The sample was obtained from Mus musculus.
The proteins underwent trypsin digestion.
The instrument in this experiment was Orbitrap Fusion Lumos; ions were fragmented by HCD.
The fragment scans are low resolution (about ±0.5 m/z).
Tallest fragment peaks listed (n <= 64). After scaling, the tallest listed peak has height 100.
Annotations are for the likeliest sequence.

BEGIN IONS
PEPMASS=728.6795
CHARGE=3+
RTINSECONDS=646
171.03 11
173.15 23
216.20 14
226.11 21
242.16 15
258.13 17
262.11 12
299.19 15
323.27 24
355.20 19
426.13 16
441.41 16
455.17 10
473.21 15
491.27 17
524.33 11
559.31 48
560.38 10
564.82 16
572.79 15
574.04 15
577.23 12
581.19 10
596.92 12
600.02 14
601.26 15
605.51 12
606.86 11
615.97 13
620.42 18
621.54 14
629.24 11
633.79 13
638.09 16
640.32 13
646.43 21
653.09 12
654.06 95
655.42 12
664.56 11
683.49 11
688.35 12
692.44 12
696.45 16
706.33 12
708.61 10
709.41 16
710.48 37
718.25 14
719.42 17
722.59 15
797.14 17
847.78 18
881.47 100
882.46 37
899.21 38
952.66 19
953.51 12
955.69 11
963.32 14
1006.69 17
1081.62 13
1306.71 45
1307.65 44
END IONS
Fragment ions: 262.11 y2 +DK, 559.31 y5 +PAE, 881.47 y8 +PPK, 441.41 y8^2, 952.66 y9 +A, 1081.62 y10 +E, 605.51 y11^2 +Q, 1306.71 y12 +P, 654.06 y12^2, 718.25 y13^2 +Q, 797.14 y15^2 +AS, 847.78 y16^2 +T, 899.21 y17^2 +C, 963.32 y19^2 +GA, 1006.69 y20^2 +S, 173.15 b2 +AT, 491.27 b6, 242.16 b3-H2O, 299.19 b4-H2O, 473.21 b6-H2O, 560.38 y5 iso1, 882.46 y8 iso1, 953.51 y9 iso1, 1307.65 y12 iso1
Hits:
1) ATSGACTASQPQEAPPKPAEDK (prob. 99%)
Modified residues: none | Calculated monoisotopic mass: 2183.0165 Da | Precursor mass error: +0.1 ppm | Bond coverage: 13 of 21 | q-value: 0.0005 | Source protein: Putative lipid scramblase CLPTM1 (Clptm1, Q8VBZ3) | Location: 640-661 | Taxon: Mus musculus